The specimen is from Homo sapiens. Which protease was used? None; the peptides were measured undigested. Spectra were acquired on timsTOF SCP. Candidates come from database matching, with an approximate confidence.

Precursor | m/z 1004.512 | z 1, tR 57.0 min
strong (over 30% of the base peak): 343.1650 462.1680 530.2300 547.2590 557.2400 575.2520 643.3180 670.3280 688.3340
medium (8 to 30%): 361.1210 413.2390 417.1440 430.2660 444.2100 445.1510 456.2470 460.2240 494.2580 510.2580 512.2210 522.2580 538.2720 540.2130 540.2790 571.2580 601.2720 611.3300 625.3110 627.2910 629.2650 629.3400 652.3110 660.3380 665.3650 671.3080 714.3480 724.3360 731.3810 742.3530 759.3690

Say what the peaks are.
430.2660 [y4], 462.1680 [b4], 575.2520 [b5], 688.3340 [b6], 759.3690 [b7], 413.2390 [y4-NH3], 557.2400 [b5-H2O], 670.3280 [b6-H2O], 671.3080 [b6-NH3], 742.3530 [b7-NH3], 547.2590 [a5], 660.3380 [a6], 731.3810 [a7], 343.1650 [int(NDL)], 361.1210 [int(MND)], 456.2470 [int(NDLL)]

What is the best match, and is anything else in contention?
1. TMNDLLAQV, probability 0.99

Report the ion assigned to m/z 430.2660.
The m/z 430.2660 peak is y4, meaning the last 4 residues (LAQV), charge 1+.

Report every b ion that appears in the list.
b4, b5, b6 and b7.